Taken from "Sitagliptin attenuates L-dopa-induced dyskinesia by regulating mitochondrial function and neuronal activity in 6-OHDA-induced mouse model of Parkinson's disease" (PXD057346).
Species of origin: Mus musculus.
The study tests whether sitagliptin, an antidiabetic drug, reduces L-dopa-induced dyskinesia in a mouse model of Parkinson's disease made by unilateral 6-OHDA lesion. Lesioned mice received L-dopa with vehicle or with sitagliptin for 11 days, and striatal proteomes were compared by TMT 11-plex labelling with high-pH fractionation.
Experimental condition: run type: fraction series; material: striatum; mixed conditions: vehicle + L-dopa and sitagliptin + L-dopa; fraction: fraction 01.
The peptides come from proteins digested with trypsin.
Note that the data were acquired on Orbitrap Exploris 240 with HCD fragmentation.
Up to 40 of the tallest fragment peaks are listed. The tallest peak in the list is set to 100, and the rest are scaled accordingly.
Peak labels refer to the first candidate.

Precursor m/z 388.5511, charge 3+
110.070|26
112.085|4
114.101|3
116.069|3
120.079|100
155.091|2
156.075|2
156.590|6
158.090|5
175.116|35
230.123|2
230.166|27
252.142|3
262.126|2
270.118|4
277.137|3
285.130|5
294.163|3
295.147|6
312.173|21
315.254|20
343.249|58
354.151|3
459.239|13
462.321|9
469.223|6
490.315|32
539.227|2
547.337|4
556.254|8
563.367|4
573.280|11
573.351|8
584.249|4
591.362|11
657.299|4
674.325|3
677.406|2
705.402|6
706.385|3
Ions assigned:
imm H 110.070
imm R-NH3 112.085
imm F 120.079
y2++ 156.590
y1-NH3 158.090
y1 175.116
y3++ 230.123
cleaved tag 230.166
FH internal 285.130
y2-H2O 294.163
y2-NH3 295.147
y2 312.173
a1 315.254
b1 343.249
y3 459.239
a2 462.321
b2 490.315
y4-NH3 556.254
a3 563.367
y4 573.280
b3-H2O 573.351
b3 591.362
y5-NH3 657.299
y5 674.325
a4 677.406
b4 705.402
Assignment: (tmt)-LFTNFHR
Assignment confidence: 99%
Mods: a TMT 6/10/11-plex tag on the N-terminus; Chemical formula: C52[13C]4H83N14[15N]O12; Theoretical neutral mass: 1162.6450 Da; Backbone bonds with an ion: 6 of 6; Measured neutral mass: 1162.631 Da; Order taken from the database: none